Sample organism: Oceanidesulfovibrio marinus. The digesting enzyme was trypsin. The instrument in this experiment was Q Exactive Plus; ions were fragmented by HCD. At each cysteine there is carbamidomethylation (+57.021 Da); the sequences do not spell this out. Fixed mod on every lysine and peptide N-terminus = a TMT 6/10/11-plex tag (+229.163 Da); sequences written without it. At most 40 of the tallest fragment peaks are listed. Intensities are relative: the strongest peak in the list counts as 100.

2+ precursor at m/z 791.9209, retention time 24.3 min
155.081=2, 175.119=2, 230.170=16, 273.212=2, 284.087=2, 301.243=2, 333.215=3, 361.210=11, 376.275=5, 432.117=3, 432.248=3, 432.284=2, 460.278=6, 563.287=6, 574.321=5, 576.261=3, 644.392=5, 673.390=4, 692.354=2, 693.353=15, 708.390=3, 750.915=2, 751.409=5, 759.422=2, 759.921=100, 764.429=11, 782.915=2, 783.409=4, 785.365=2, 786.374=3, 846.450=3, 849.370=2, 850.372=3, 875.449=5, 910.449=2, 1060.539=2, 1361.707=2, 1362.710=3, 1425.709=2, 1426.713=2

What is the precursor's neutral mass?
1581.827 Da, i.e. (m/z − 1.00728) × 2.

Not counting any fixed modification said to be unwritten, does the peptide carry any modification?
Yes, the peptide carries oxidation on M9.

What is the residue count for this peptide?
10 residues.

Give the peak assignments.
376.28 (y1+); 708.39 (y4+); 910.45 (y6+); 361.21 (b1+); 460.28 (b2+); 574.32 (b3+); 673.39 (b4+); 875.45 (b6+); 644.39 (y4-CH4SO+); 759.42 (y5-CH4SO+); 846.45 (y6-CH4SO+); 333.22 (a1+); 432.28 (a2+); 759.92 (p-CH4SO++); 782.92 (p-H2O++); 783.41 (p-NH3++); 230.17 (cleaved tag)

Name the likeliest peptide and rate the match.
1. MVNVSDNAM[Oxidation]K | 0.99

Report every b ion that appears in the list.
b1, b2, b3, b4 and b6.

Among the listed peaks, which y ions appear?
y1, y4 and y6.